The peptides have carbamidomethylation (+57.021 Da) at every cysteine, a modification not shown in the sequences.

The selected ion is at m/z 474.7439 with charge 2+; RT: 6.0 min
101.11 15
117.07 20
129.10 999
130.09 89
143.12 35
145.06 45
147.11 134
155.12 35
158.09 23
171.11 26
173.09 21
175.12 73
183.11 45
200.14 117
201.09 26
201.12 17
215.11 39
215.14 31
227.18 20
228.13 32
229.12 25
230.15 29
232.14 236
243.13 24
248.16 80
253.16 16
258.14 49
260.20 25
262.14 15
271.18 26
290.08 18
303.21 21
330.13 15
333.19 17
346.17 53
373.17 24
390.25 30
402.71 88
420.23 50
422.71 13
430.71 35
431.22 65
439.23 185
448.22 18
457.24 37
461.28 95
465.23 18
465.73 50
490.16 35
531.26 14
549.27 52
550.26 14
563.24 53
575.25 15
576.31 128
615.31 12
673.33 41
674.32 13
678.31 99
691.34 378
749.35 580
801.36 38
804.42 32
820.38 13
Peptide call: SGLDDASRK (confidence 0.45) / SGIDDASRK (confidence 0.45)
Measured neutral mass: 947.473 Da
What each peak is (best match): 129.10 (y1-H2O+), 691.34 (y6+), 147.11 (y1+), 576.31 (y5+), 461.28 (y4+), 130.09 (y1-NH3+), 402.71 (y7++), 431.22 (y8++), 346.17 (y6++), 465.73 (precursor-H2O++), 258.14 (b3+), 145.06 (b2+), 673.33 (y6-H2O+), 804.42 (y7+), 390.25 (y3+), 230.15 (a3+), 373.17 (b4+), 303.21 (y2+), 117.07 (a2+), 101.11 (imm(K)), 674.32 (y6-NH3+), 422.71 (y8-NH3++)

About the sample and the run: Origin (species): Marchantia polymorpha. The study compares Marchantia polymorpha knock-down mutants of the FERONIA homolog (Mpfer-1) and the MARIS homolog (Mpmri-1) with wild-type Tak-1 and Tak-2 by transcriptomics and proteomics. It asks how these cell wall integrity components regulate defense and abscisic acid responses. Sample conditions: run type: fraction series; material: thallus with rhizoids; pooled conditions: Tak-1, Tak-2, Mpfer-1, Mpmri-1; extract: strong cation exchange fractionation; fraction: SCX fraction 7. The protease here was trypsin. Fragmentation: HCD; instrument: Q Exactive Plus.